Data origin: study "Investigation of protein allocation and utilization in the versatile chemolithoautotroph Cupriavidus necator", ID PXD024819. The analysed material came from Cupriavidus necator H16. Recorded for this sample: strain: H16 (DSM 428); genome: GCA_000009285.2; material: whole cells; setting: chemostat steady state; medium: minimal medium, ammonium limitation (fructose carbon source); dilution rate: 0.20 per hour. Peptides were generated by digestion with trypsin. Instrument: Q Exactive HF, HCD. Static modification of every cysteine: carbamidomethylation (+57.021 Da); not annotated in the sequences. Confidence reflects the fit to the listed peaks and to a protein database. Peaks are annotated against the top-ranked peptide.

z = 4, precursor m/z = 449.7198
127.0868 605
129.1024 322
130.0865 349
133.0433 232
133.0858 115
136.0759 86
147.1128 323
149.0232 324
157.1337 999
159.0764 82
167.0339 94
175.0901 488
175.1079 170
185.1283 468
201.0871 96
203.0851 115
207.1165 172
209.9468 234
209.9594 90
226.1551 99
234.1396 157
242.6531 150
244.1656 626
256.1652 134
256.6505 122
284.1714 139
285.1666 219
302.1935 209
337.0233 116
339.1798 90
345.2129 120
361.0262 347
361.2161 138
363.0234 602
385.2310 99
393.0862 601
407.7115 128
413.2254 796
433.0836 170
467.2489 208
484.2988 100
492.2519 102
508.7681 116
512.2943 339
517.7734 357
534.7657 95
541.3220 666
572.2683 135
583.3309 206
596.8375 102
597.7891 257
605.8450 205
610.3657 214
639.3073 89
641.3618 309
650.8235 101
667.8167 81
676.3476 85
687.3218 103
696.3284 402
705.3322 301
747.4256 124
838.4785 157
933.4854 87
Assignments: 147.1128 -> y1; 284.1714 -> y2; 610.3657 -> y6; 747.4256 -> y7; 933.4854 -> y9; 467.2489 -> y9^2; 517.7734 -> y10^2; 597.7891 -> y11^2; 705.3322 -> y14^2; 185.1283 -> b2; 256.1652 -> b3; 129.1024 -> y1-18; 130.0865 -> y1-17; 508.7681 -> y10-18^2; 639.3073 -> y12-18^2; 667.8167 -> y13-18^2; 696.3284 -> y14-18^2; 157.1337 -> a2; 133.0433 -> imm C(cam)
Interpretation: ALAMGGTCTGEHGVGLHK
Conf.: 0.99
Mods: only the fixed ones; Formula: C74H122N24O24S2; Calculated mass: 1794.8505 Da; Mass error: -0.2 ppm; Bonds covered: 10 of 17; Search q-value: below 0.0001; Order taken from the database: A1-L2, G5-T7, G10-E11, G13-L16